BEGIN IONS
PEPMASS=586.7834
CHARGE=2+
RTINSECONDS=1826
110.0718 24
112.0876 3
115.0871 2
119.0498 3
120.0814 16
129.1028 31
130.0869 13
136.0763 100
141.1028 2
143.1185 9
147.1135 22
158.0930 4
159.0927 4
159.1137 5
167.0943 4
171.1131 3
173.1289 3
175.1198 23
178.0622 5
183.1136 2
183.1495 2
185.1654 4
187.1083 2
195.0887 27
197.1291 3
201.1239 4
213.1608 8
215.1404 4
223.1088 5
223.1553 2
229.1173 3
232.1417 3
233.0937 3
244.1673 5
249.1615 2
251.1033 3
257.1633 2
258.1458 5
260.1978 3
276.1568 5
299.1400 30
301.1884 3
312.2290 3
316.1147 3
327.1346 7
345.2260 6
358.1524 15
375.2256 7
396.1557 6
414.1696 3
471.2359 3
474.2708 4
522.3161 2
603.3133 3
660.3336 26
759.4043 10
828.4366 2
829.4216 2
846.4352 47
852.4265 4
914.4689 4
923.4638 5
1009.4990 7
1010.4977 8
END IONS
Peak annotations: [(175.1198, "y1"), (232.1417, "y2"), (345.2260, "y3"), (474.2708, "y4"), (603.3133, "y5"), (660.3336, "y6"), (759.4043, "y7"), (846.4352, "y8"), (1009.4990, "y9"), (327.1346, "b2"), (414.1696, "b3"), (158.0930, "y1-NH3"), (396.1557, "b3-H2O"), (299.1400, "a2"), (143.1185, "int(IG-CO)"), (159.1137, "int(SV-CO)"), (171.1131, "int(IG)"), (187.1083, "int(SV)"), (223.1088, "int(YS-CO)"), (233.0937, "int(YS-H2O)"), (251.1033, "int(YS)"), (316.1147, "int(GEE)"), (112.0876, "imm R-NH3"), (136.0763, "imm Y"), (1010.4977, "y9 isotope")]
Leading candidate: YYSVGEEIGR (near certain)
Modifications: none
Molecular formula: C52H77N13O18
Calculated monoisotopic mass: 1171.5510 Da
Precursor error: +1.1 ppm
Explained intensity: 55%
Measured neutral mass: 1171.552 Da
Residues the ladder does not order: none

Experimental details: The digesting enzyme was trypsin. Method used for fragmentation: HCD.